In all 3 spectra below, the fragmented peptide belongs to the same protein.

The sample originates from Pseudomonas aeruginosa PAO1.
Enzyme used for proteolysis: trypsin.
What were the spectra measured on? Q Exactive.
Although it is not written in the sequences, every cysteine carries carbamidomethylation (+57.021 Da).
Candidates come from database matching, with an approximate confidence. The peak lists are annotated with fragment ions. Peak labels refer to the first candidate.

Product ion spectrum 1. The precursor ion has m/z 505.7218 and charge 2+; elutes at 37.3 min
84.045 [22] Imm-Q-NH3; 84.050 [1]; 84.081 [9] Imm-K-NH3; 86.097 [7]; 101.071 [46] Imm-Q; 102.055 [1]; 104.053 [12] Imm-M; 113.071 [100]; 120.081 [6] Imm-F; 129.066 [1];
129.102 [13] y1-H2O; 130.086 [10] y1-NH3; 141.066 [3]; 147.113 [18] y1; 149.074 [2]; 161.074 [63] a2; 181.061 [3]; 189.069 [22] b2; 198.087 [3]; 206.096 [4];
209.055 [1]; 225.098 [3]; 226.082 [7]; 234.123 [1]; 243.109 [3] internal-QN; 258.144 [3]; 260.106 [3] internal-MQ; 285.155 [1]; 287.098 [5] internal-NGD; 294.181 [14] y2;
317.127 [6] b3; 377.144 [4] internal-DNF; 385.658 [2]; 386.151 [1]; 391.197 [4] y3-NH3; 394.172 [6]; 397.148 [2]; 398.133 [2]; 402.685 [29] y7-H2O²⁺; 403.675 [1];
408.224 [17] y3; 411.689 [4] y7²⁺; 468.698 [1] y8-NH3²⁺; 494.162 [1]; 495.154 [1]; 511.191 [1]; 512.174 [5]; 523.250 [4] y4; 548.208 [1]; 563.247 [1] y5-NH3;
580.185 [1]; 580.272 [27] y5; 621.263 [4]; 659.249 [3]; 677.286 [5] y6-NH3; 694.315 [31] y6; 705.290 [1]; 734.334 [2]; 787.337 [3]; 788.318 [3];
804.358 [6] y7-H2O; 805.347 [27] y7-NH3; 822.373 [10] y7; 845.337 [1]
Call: GMQNGDNFK
Estimated confidence: 99%
Alternatives: none close

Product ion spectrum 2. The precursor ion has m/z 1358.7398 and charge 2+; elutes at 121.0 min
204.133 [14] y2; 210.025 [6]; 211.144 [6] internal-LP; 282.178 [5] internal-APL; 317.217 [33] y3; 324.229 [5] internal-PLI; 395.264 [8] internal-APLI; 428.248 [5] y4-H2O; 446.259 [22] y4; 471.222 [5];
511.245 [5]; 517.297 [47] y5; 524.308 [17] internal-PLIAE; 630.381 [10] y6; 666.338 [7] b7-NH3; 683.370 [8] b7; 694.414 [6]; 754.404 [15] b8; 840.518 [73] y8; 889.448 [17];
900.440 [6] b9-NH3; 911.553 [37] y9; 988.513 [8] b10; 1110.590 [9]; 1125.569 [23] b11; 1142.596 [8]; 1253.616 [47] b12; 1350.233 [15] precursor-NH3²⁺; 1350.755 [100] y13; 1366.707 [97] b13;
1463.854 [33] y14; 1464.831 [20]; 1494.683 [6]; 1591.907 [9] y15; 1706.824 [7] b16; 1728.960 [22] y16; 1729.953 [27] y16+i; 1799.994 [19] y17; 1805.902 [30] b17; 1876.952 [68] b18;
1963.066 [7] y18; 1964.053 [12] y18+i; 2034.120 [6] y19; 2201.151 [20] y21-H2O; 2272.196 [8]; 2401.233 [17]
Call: VLVADNAAYAHQLPENVAPLIAELGK
Estimated confidence: 99%
Alternatives: none close

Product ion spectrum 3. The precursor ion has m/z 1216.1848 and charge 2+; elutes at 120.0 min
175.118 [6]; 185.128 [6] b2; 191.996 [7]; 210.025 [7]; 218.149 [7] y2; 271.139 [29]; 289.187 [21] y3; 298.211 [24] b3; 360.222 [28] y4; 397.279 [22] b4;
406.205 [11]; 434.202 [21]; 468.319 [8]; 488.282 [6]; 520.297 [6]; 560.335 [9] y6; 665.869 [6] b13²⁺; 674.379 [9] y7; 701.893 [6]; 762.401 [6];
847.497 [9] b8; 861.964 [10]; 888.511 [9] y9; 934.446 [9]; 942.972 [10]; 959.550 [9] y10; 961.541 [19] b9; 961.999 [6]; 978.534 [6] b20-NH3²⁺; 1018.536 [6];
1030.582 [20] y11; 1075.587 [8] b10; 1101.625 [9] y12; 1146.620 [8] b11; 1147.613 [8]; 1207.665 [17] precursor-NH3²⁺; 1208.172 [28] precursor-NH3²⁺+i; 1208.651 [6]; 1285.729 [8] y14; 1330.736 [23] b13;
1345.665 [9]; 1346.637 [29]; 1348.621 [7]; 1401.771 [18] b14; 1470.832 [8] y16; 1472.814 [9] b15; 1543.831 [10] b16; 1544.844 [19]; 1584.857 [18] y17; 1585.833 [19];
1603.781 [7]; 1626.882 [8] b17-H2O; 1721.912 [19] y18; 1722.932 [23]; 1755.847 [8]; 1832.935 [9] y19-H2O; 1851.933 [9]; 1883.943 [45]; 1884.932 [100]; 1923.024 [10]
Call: AILVIAEHNNAALAAATLNTVAAAK
Estimated confidence: 99%
Alternatives: none close

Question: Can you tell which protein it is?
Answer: Electron transfer flavoprotein subunit alpha (etfA, Q9HZP7).

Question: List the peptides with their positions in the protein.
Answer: AILVIAEHNNAALAAATLNTVAAAK (2-26), VLVADNAAYAHQLPENVAPLIAELGK (57-82), GMQNGDNFK (203-211).

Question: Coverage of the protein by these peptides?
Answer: Coverage by residue: 60 of 309 (19%).